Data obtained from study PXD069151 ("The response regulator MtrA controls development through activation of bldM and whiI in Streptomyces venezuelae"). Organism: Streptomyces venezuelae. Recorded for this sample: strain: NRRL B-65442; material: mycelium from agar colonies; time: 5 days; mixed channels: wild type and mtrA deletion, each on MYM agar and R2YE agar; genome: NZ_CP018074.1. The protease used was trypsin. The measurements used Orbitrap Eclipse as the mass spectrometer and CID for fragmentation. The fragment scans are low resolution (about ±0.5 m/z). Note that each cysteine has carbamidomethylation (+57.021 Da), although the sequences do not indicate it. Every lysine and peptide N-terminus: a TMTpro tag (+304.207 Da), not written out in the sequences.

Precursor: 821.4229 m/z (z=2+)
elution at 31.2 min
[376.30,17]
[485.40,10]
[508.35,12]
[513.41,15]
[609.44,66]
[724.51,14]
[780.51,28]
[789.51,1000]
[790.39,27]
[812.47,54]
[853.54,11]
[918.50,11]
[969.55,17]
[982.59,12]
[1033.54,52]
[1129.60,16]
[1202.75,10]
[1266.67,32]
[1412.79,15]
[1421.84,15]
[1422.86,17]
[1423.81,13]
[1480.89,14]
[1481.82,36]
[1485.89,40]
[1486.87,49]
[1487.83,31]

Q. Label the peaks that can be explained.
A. y3+ +TGK = 609.44, y8+ = 1266.67, b1+ +A = 376.30, b2+ +H = 513.41, b4+ +M(ox)E = 789.51, b5+ +E = 918.50, b6+ +D = 1033.54, a2+ = 485.40, parent-H2O++ = 812.47, b4+ M+1 = 790.39

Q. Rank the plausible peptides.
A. AHM(ox)EEDTGK (confidence 0.99)

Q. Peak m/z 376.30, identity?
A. That peak, m/z 376.30, is b1+: the first residue (A), charge 1+.

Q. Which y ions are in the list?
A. y3 and y8.